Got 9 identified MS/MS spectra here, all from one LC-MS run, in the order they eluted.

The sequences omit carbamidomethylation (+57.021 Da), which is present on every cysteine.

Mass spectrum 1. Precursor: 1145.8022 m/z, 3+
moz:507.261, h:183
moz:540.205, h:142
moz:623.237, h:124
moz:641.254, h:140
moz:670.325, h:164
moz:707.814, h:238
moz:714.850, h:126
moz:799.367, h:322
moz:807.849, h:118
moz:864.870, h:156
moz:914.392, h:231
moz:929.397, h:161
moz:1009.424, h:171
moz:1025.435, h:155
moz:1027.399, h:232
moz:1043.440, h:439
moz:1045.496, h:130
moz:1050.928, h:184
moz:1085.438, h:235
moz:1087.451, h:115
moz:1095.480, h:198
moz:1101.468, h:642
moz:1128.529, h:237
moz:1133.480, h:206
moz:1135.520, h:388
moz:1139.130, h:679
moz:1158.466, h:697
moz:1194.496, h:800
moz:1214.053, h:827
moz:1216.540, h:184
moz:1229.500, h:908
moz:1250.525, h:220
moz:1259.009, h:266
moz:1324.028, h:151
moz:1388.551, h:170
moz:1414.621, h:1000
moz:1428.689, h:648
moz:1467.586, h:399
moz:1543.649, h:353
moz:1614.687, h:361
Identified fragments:
- y4, 507.26
- y5, 670.33
- y6, 799.37
- y7, 914.39
- y8, 1043.44
- y9, 1158.47
- y10, 1229.50
- y12, 1414.62
- y12^2, 707.81
- y13, 1543.65
- y14, 1614.69
- y14^2, 807.85
- y15^2, 864.87
- y16^2, 929.40
- y18^2, 1050.93
- y19^2, 1101.47
- y21^2, 1194.50
- y22^2, 1259.01
- y8-18, 1025.44
- b6-17, 540.21
- b7-17, 641.25
- b10-18, 1027.40
- prec-17^3, 1139.13
Rank 1: QEGGQGTEEEGETNEENAEGKADEDEYSCLK selected as M+3
ID confidence: 0.90
Also possible: QEGGQGTEEEGETN[Deamidated]EENAEGKADEDEYSCLK selected as M+2 (0.05)
The extra dalton could be deamidation or an isotope peak.
From protein: Translocation protein SEC62 (BN1205_014210, A0A0F7UQZ1) | Measured neutral mass: 3434.385 Da (M+3 peak)

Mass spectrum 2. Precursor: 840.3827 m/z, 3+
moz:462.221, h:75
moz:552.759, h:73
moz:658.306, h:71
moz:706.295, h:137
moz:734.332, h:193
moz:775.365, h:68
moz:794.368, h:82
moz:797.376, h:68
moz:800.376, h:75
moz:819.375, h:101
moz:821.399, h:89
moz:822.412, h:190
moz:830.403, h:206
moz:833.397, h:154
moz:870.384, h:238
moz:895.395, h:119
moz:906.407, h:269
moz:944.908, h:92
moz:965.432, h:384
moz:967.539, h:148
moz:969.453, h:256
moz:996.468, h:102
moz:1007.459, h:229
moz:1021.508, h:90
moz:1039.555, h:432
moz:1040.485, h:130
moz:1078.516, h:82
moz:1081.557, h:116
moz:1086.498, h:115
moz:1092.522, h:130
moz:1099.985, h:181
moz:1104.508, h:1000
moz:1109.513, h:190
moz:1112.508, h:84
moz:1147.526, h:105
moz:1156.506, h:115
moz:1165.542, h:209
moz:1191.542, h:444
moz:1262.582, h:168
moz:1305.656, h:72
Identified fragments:
- y4, 462.22
- y6, 706.30
- y7, 819.38
- y8, 906.41
- y9, 1007.46
- y10, 1104.51
- y10^2, 552.76
- y11, 1191.54
- y12, 1262.58
- b6, 658.31
- b8, 870.38
- b9, 969.45
- b10, 1040.49
- y10-18, 1086.50
- b11-18, 1109.51
Rank 1: SEDKPTPDVASEASPTSIEDGEEK selected as M+1
ID confidence: 0.99
From protein: Putative transporter/permease protein (BN1205_086260, B9Q1W2) | Measured neutral mass: 2518.126 Da (M+1 peak)

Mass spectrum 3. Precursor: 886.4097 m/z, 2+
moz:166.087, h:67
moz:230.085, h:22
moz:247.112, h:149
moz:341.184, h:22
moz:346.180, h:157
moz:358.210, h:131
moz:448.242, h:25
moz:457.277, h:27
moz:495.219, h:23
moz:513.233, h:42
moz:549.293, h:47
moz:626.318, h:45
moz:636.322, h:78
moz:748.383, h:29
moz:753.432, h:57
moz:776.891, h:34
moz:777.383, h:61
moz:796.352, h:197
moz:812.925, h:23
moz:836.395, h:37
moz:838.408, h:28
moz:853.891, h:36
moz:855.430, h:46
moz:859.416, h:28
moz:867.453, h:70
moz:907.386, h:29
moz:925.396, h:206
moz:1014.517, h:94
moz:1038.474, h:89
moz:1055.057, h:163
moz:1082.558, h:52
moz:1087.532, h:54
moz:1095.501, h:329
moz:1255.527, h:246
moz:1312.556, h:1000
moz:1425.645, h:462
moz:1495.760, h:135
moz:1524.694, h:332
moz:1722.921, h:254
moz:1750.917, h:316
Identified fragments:
- y4, 448.24
- y5, 549.29
- y6, 636.32
- y7, 796.35
- y8, 925.40
- y9, 1038.47
- y10, 1095.50
- y11, 1255.53
- y12, 1312.56
- y13, 1425.65
- y14, 1524.69
- b2, 247.11
- b3, 346.18
- y8-18, 907.39
Rank 1: VM[Oxidation]VLGCGLECSTTEAK selected as M+1
ID confidence: 0.99
From protein: CCT-theta (BN1205_035610, A0A125YSE3) | Measured neutral mass: 1770.805 Da (M+1 peak)

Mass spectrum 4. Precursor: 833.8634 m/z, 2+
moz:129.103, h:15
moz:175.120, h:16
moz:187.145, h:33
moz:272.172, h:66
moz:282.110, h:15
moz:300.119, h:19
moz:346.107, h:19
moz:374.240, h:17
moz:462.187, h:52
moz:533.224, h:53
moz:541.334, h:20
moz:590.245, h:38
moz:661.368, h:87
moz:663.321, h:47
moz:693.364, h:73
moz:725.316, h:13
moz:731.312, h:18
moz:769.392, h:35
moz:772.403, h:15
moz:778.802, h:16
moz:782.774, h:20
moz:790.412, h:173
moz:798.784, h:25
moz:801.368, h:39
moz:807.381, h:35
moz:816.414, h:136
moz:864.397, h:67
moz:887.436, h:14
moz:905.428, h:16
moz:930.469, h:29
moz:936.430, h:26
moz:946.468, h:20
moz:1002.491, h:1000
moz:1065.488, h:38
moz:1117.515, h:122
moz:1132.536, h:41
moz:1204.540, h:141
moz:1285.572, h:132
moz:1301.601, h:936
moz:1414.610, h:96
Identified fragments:
- y1, 175.12
- y2, 272.17
- y5, 661.37
- y6, 790.41
- y7, 905.43
- y8, 1002.49
- y9, 1117.52
- y10, 1204.54
- y11, 1301.60
- y6-18, 772.40
- y7-18, 887.44
- b3-64, 300.12
- b3-18, 346.11
Rank 1: DTM[Oxidation]PSDPDEFLEPR selected as M+2
ID confidence: 0.99
Measured neutral mass: 1665.712 Da (M+2 peak)

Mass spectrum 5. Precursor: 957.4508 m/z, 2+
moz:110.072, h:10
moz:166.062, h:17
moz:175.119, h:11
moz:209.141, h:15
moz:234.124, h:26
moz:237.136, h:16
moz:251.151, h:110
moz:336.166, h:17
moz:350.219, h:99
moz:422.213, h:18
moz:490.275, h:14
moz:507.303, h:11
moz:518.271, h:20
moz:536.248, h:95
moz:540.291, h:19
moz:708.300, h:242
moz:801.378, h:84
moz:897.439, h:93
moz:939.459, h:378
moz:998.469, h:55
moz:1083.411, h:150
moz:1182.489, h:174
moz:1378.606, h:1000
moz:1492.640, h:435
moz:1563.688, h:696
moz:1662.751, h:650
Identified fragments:
- y1, 175.12
- y4, 536.25
- y6, 708.30
- y9, 1083.41
- y10, 1182.49
- y12, 1378.61
- y13, 1492.64
- y14, 1563.69
- y15, 1662.75
- b2, 251.15
- b3, 350.22
- b5-17, 518.27
- internal HV-28, 209.14
- internal HV, 237.14
- internal HVAN, 422.21
- imm. H, 110.07
Rank 1: IHVANPVVEMDGDEMTR selected as M+1
ID confidence: 0.99
Measured neutral mass: 1912.887 Da (M+1 peak)

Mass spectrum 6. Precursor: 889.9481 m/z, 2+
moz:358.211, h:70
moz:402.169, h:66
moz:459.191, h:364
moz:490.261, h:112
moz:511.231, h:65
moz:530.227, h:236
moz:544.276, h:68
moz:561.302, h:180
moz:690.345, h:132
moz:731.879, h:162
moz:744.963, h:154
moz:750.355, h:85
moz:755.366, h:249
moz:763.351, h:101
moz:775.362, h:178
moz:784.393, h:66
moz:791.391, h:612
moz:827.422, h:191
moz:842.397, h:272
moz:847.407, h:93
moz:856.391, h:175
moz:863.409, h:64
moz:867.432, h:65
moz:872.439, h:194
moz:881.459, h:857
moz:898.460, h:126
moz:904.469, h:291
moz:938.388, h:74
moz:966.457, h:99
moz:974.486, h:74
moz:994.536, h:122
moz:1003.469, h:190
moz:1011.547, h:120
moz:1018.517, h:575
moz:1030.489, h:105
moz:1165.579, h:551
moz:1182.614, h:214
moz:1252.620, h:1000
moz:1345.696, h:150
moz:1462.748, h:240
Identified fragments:
- y5, 490.26
- y6, 561.30
- y7, 690.35
- y8, 791.39
- y9, 904.47
- y10, 1018.52
- y11, 1165.58
- y12, 1252.62
- y14, 1462.75
- y14^2, 731.88
- y6-17, 544.28
- b8-17, 856.39
Rank 1: ENAPLSFNITEAGQSAK selected as M+2
ID confidence: 0.98
From protein: SAG-related sequence SRS22C (TGRH88_032070, A0A7J6KAL4) | Measured neutral mass: 1777.882 Da (M+2 peak)

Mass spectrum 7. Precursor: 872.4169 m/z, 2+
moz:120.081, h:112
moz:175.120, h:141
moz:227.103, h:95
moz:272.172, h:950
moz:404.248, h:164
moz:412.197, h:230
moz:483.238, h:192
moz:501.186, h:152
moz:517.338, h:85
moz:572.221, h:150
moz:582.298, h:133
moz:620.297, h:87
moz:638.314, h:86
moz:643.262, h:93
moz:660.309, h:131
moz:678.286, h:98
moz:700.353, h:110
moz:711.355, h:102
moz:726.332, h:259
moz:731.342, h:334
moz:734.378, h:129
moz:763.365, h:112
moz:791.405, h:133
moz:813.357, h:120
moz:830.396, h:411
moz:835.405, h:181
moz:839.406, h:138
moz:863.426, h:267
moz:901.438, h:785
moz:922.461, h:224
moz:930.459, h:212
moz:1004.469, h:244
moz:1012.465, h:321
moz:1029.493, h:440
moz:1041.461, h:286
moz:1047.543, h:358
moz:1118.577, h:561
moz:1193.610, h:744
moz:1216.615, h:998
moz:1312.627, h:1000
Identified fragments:
- y1, 175.12
- y2, 272.17
- y7, 731.34
- y8, 830.40
- y9, 901.44
- y10, 1029.49
- y12, 1312.63
- y10-17, 1012.47
- internal PWQ, 412.20
- internal PWQA, 483.24
- imm. F, 120.08
Rank 1: GFPEPWQAVESGADPR selected as M+1
ID confidence: 0.90
From protein: ARF1-directed GTPase-activating protein,putative (BN1205_093350, A0A125YJF6) | Measured neutral mass: 1742.819 Da (M+1 peak)

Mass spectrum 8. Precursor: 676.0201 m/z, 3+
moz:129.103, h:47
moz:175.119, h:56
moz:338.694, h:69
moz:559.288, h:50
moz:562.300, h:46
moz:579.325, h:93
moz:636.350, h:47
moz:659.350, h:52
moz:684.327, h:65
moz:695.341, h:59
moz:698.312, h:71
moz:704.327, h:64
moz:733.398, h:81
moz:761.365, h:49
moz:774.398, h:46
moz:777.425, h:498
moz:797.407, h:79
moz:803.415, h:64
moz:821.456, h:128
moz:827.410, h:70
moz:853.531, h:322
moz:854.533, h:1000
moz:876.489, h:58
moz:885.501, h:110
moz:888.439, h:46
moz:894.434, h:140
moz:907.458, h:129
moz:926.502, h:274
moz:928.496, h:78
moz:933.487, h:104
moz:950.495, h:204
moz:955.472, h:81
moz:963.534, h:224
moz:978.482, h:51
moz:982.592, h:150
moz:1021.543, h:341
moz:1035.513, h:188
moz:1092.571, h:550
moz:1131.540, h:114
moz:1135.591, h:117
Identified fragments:
- y1, 175.12
- y4, 579.33
- y5^2, 338.69
- y6, 777.43
- y7, 876.49
- y8, 963.53
- y4-17, 562.30
- y5-17, 659.35
- b12-18, 1131.54
Rank 1: AGAGLAYLETDSVTPQLYR selected as M+1
ID confidence: 0.90
Measured neutral mass: 2025.038 Da (M+1 peak)

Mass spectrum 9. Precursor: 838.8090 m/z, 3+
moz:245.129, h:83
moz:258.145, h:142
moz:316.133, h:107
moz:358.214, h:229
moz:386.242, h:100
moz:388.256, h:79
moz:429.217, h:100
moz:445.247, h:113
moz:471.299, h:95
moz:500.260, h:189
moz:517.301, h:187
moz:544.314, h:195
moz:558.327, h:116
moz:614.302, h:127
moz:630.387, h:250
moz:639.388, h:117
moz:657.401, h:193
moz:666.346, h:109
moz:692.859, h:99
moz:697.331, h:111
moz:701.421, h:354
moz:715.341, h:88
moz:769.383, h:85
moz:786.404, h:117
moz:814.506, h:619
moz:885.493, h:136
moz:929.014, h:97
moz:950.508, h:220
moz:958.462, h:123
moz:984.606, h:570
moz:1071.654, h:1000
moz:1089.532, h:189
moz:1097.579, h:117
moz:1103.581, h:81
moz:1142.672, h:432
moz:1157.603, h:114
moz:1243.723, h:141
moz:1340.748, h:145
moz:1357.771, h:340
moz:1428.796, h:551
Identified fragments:
- y4, 388.26
- y5, 517.30
- y6, 630.39
- y7, 701.42
- y8, 814.51
- y10, 984.61
- y11, 1071.65
- y12, 1142.67
- y13, 1243.72
- y14, 1357.77
- y15, 1428.80
- y19^2, 929.01
- b5, 544.31
- b6, 657.40
- y3-17, 258.15
- y14-17, 1340.75
- b6-18, 639.39
- internal PF, 245.13
- internal PAM[Oxidation], 316.13
- internal PFL, 358.21
- internal IPAM[Oxidation], 429.22
- internal SPFL, 445.25
- internal PFLI, 471.30
- internal PAM[Oxidation]IAN, 614.30
Rank 1: VSPFLIPAM[Oxidation]IANTASGILAIELGAK selected as M+1
ID confidence: 0.95
From protein: Nodulation protein E (BN1205_014190, A0A0F7UNF6) | Measured neutral mass: 2513.405 Da (M+1 peak)

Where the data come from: Species in the dataset: Homo sapiens and Toxoplasma gondii RH. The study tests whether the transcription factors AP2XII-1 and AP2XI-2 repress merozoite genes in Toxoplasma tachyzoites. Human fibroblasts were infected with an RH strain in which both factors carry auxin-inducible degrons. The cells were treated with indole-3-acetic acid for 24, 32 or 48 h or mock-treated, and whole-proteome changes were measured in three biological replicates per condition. Infected human fibroblasts were lysed in cell lysis buffer. Proteins were stacked on a NuPAGE gel and digested in-gel with trypsin. NanoLC-MS/MS used a 200 cm µPAC column, a 360-min gradient and a Q Exactive HF. Sample details: strain: RH AP2XII-1 mAID / AP2XI-2 mAID; material: infected human foreskin fibroblast cells; genotype: AP2XII-1 and AP2XI-2 conditional double knockdown (auxin-inducible degron); treatment: indole-3-acetic acid (AP2 depletion); time: 48 h; medium: DMEM with 10% fetal bovine serum. For digestion, trypsin was used. Note that the instrument was Q Exactive HF.